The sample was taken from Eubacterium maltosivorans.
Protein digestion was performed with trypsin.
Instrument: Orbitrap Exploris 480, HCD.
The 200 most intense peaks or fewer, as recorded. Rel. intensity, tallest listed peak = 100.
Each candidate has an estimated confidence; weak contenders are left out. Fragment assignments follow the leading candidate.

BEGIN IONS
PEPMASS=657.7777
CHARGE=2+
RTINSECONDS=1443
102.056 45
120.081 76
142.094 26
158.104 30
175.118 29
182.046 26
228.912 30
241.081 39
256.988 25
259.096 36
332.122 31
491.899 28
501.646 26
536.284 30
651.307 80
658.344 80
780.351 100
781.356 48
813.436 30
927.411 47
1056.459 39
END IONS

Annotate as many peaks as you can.
175.118	y1
536.284	y4
651.307	y5
780.351	y6
927.411	y7
1056.459	y8
259.096	b2
241.081	b2-18
102.056	a1
120.081	imm. F
781.356	y6 13C

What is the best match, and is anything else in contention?
EEEFEDDFVR
Estimated confidence: 99%
Other candidates: none close

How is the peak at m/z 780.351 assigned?
Ion y6 is the peak at m/z 780.351: the last 6 residues (EDDFVR), charge 1+.